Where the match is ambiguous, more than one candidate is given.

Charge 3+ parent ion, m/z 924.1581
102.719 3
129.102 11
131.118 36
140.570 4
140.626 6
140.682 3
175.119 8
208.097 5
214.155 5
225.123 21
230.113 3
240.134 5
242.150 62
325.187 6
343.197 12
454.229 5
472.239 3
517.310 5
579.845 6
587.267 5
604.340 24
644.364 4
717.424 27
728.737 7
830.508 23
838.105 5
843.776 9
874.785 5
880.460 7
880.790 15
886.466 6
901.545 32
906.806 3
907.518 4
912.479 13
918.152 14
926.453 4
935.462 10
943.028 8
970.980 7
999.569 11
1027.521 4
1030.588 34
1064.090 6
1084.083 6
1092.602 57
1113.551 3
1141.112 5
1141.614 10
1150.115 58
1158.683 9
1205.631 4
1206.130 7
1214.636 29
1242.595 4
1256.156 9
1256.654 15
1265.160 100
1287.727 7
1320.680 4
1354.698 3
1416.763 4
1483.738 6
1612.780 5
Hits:
* LQTEN(deam)GELARQLEEKEALISQLTR, very strong
Modifications: deamidation on N5
Monoisotopic mass: 2769.4509 Da
Intensity explained: 83%
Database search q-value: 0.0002
Precursor neutral mass: 2769.452 Da
Order not fixed by the main ion series: A9-R10, Q11-L12, Q21-T23
What each peak is: {"y1": 175.119, "a2": 214.155, "b2-NH3": 225.123, "QT internal": 230.113, "b2": 242.150, "b3-H2O": 325.187, "b3": 343.197, "b4-H2O": 454.229, "b4": 472.239, "y4": 517.310, "y10++": 579.845, "b5": 587.267, "y5": 604.340, "y11++": 644.364, "y6": 717.424, "y7": 830.508, "y22+++": 843.776, "y23+++": 886.466, "y8": 901.545, "precursor-H2O+++": 918.152, "b16-H2O++": 926.453, "b16++": 935.462, "y16++": 943.028, "b17++": 970.980, "y17++": 999.569, "b18++": 1027.521, "y9": 1030.588, "y18++": 1064.090, "y19++": 1092.602, "b10": 1113.551, "y20-H2O++": 1141.112, "y20-H2O++ isotope": 1141.614, "y20++": 1150.115, "y10": 1158.683, "y21-H2O++": 1205.631, "y21-NH3++": 1206.130, "y21++": 1214.636, "y22-H2O++": 1256.156, "y22-NH3++": 1256.654, "y22++": 1265.160, "y11": 1287.727, "y23-NH3++": 1320.680, "b12": 1354.698, "y12": 1416.763, "b13": 1483.738, "b14": 1612.780}

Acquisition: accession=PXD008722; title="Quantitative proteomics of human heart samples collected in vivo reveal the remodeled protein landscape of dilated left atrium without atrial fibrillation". The sample is from Homo sapiens. The sample: material: right atrium biopsy; clinical group: mitral valve regurgitation; fraction: 7. Digestion: trypsin. The peptide ions were fragmented by HCD; the mass spectrometer was Q Exactive.